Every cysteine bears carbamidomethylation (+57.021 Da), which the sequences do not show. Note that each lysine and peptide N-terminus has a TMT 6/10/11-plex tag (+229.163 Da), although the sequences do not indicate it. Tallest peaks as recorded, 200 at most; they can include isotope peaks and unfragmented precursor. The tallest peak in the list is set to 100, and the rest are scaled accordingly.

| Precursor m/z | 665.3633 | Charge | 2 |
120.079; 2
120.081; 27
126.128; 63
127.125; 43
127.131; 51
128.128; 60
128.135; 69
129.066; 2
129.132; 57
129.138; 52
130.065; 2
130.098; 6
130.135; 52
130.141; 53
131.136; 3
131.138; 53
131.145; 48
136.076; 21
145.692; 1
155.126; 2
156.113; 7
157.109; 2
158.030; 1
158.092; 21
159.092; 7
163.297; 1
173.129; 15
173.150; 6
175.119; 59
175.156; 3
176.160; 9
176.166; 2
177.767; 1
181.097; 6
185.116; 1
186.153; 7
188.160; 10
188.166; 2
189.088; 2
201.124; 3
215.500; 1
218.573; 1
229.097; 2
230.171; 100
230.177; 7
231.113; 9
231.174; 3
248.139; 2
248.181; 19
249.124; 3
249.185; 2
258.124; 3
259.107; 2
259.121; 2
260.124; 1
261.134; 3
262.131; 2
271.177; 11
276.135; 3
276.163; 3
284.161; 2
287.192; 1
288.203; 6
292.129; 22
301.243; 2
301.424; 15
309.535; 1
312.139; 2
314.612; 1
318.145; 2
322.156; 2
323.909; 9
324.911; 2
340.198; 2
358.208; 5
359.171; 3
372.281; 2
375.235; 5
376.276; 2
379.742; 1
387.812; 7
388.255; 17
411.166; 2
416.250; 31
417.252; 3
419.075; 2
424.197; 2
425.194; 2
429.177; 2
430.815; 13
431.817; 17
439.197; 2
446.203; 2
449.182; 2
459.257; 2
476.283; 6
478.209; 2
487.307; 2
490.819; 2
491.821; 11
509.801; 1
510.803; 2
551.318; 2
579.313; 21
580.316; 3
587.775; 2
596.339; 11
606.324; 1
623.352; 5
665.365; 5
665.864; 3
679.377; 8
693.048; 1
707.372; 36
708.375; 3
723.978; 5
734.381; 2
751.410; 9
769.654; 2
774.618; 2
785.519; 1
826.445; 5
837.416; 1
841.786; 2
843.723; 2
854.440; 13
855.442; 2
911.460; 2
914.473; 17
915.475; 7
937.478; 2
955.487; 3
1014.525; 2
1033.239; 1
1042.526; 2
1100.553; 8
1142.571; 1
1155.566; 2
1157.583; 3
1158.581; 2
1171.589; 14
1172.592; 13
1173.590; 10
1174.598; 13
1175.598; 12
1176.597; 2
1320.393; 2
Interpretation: WYQFTSLR [0.99]
Molecular formula: C61[13C]4H93N14[15N]O15 | Calculated monoisotopic mass: 1328.7080 Da | Precursor error: +3.0 ppm | Explained intensity: 76% | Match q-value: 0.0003 | Protein match: Kinesin-like protein KIF1A (Kif1a, P33173) | Taxon: Mus musculus | Neutral mass: 1328.712 Da
Assignments:
mz,ion
175.119,y1
288.203,y2
375.235,y3
476.283,y4
623.352,y5
751.410,y6
914.473,y7
416.250,b1
579.313,b2
707.372,b3
854.440,b4
955.487,b5
1042.526,b6
157.109,y1-H2O
158.092,y1-NH3
271.177,y2-NH3
358.208,y3-NH3
459.257,y4-NH3
606.324,y5-NH3
734.381,y6-NH3
837.416,b4-NH3
937.478,b5-H2O
388.255,a1
551.318,a2
679.377,a3
826.445,a4
1014.525,a6
665.365,p++
173.129,int(SL-CO)
189.088,int(TS)
201.124,int(SL)
231.113,int(FT-H2O)
248.139,int(QF-CO)
249.124,int(FT)
276.135,int(QF)
292.129,int(YQ)
439.197,int(YQF)
120.081,immonium F
136.076,immonium Y
159.092,immonium W
230.171,whole tag
126.128,reporter ion
127.125,reporter ion
127.131,reporter ion
128.128,reporter ion
128.135,reporter ion
129.132,reporter ion
129.138,reporter ion
130.135,reporter ion
130.141,reporter ion
131.136,reporter ion
131.138,reporter ion
131.145,reporter ion
231.174,whole tag iso1
417.252,b1 iso1
580.316,b2 iso1
665.864,p++ iso1
708.375,b3 iso1
855.442,b4 iso1
915.475,y7 iso1

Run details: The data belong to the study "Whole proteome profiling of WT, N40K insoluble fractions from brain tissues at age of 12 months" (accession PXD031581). The analysed material came from Mus musculus. The sample: run type: fraction series; material: hippocampus; time: 12 months of age; extract: RIPA-insoluble fraction (8 M urea, 2% SDS); tmt mix: wild type and N40K transgenic; fraction: 34. Proteolysis was carried out with trypsin. The measurements used Q Exactive HF as the mass spectrometer and HCD for fragmentation.